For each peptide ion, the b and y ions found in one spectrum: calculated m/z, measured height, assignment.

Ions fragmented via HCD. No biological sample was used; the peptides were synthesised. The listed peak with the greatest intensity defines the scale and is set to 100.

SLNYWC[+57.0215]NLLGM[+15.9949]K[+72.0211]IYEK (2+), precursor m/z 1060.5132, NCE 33
147.113:46 y1
201.123:63 b2
276.155:14 y2
315.166:100 b3
439.219:94 y3
478.230:45 b4
552.303:34 y4
752.419:30 y5
956.476:70 y7
1069.560:42 y8
1296.687:17 y10

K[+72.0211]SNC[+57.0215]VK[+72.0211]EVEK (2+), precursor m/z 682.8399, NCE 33
147.113:55 y1
276.155:35 y2
288.155:60 b2
375.224:36 y3
402.198:68 b3
402.229:7 y6^2
504.266:51 y4
704.383:93 y5
803.451:43 y6
990.456:100 b7

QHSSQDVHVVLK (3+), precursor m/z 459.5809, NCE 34
147.113:100 y1
260.197:63 y2
266.125:14 b2
298.200:72 y5^2
347.734:34 y6^2
353.157:4 b3
359.265:46 y3
440.189:11 b4
458.334:55 y4
460.204:5 b8^2
512.793:7 y9^2
556.309:15 y10^2
568.247:3 b5
595.393:45 y5
683.274:4 b6
694.461:17 y6
782.343:9 b7
809.488:24 y7
937.547:6 y8

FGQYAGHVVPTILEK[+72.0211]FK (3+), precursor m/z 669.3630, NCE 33
147.113:25 y1
205.097:26 b2
294.181:31 y2
312.174:11 y4^2
333.156:23 b3
381.172:24 b7^2
425.258:13 y6^2
430.706:16 b8^2
494.297:33 y3
524.308:32 y8^2
623.340:51 y4
736.424:48 y5
761.337:33 b7
837.467:10 y14^2
849.508:34 y6
860.405:39 b8
930.007:20 y16^2
950.556:29 y7
959.473:27 b9
1047.609:100 y8
1146.677:26 y9

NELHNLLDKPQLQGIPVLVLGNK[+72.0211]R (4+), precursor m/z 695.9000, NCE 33
175.119:12 y1
244.093:3 b2
330.195:7 y5^2
361.185:4 b6^2
489.278:6 y3
494.236:6 b4
534.286:3 b14^3
534.332:2 y9^2
546.299:100 y4
608.279:3 b5
637.355:4 b17^3
659.383:64 y5
708.386:3 b12^2
721.363:10 b6
758.452:32 y6
772.415:9 b13^2
800.926:27 b14^2
834.447:10 b7
857.468:50 b15^2
871.536:19 y7
905.994:2 b16^2
949.474:11 b8
955.528:35 b17^2
970.604:4 y8
1012.070:9 b18^2
1061.605:4 b19^2
1067.657:7 y9
1077.569:4 b9
1713.928:4 b15

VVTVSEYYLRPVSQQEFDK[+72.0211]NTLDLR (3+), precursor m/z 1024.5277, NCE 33
175.119:22 y1
199.144:30 b2
288.203:100 y2
300.192:22 b3
399.260:2 b4
403.230:5 y3
516.314:2 y4
615.335:5 b6
617.362:6 y5
731.405:8 y6
931.521:28 y7
1009.519:11 y16^2
1046.548:10 y8
1066.061:8 y17^2
1147.592:11 y18^2
1193.616:12 y9
1210.647:9 b10
1229.124:18 y19^2
1293.645:9 y20^2
1322.659:8 y10
1337.161:43 y21^2
1386.696:8 y22^2
1437.219:25 y23^2
1450.717:4 y11
1861.929:5 y15

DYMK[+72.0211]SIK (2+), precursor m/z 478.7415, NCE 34
147.113:24 y1
260.197:15 y2
279.098:17 b2
339.696:5 y5^2
347.229:30 y3
421.228:2 y6^2
547.345:55 y4
678.385:100 y5
841.449:2 y6

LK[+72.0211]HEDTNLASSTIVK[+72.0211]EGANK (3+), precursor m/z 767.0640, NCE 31
131.081:1 y2^2
147.113:29 y1
195.111:1 y4^2
261.156:22 y2
314.207:13 b2
332.193:10 y3
359.690:5 y6^2
389.214:58 y4
398.695:3 b6^2
409.224:15 y7^2
451.266:12 b3
455.717:31 b7^2
512.259:53 b8^2
516.290:2 y9^2
518.257:44 y5
547.777:22 b9^2
580.309:12 b4
591.293:15 b10^2
634.810:1 b11^2
685.333:4 b12^2
695.336:19 b5
718.373:74 y6
741.875:2 b13^2
817.441:100 y7
860.442:1 y16^2
891.468:2 b15^2
910.427:82 b7
930.525:45 y8
1023.511:28 b8
1031.573:17 y9
1094.548:26 b9
1118.605:15 y10
1181.580:11 b10
1205.637:47 y11
1268.612:1 b11
1276.674:5 y12
1369.659:3 b12
1581.812:3 b14

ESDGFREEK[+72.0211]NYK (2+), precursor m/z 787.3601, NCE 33
147.113:57 y1
217.082:8 b2
310.176:63 y2
424.219:27 y3
536.199:2 b5
575.754:6 b9^2
621.809:100 y9^2
624.335:16 y4
632.776:6 b10^2
679.323:8 y10^2
692.300:11 b6
714.307:7 b11^2
722.839:23 y11^2
753.378:7 y5
821.342:11 b7
882.420:11 y6
950.385:50 b8
1038.521:8 y7
1150.501:45 b9
1185.590:3 y8
1242.611:8 y9
1264.544:87 b10
1357.638:7 y10
1427.607:26 b11
1444.670:6 y11

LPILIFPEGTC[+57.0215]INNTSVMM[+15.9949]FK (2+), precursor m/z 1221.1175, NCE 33
147.113:2 y1
211.144:53 b2
294.181:4 y2
324.228:100 b3
437.312:71 b4
441.217:3 y3
550.396:18 b5
572.257:8 y4
697.465:4 b6
758.358:4 y6
859.405:4 y7
973.448:3 y8
1087.491:6 y9